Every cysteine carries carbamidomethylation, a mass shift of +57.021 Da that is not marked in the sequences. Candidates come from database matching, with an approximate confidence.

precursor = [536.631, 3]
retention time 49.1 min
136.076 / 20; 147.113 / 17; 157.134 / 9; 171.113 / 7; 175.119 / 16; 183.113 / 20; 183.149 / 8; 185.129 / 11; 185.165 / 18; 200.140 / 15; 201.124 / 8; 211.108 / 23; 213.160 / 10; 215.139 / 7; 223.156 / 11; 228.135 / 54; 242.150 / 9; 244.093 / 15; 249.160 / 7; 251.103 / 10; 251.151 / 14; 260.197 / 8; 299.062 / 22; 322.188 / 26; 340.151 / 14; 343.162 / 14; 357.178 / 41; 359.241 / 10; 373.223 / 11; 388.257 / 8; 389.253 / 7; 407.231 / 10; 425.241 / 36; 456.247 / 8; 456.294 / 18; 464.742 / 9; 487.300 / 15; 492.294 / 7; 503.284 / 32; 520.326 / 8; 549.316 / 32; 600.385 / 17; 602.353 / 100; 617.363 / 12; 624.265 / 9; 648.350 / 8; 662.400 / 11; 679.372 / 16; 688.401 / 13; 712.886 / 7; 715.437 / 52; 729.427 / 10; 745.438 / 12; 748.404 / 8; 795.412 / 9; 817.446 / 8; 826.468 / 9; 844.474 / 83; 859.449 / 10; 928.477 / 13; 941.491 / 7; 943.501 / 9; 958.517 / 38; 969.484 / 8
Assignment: HLAGLGLT[Formyl]EAIDKNK (90%)
PTMs: formylation on T8; Theoretical neutral mass: 1606.8679 Da; Backbone bonds with an ion: 10 of 14; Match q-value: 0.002; Precursor neutral mass: 1606.871 Da; Residues the ladder does not order: H1-L2, G4-L5, I11-D12, K13-N14
Fragment assignments:
y1	147.113
a2	223.156
b2	251.151
b3	322.188
y3	389.253
y8-H2O^2+	464.742
b5	492.294
b6	549.316
y5	617.363
b7	662.400
y13^2+	679.372
y6	688.401
y7	817.446
y8-H2O	928.477

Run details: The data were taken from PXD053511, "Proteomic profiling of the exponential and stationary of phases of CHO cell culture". organism=Cricetulus griseus. Conditions of this sample: strain: CHO-K1GS (non-antibody producing); material: cell pellet; medium: CD FortiCHO with 4 mM L-glutamine; treatment: cycloheximide before harvest; dose: 100 µg/ml for 5 min; time: 96 h (exponential phase). Proteins were proteolysed with trypsin. The peptide ions were fragmented by HCD; the mass spectrometer was Orbitrap Eclipse.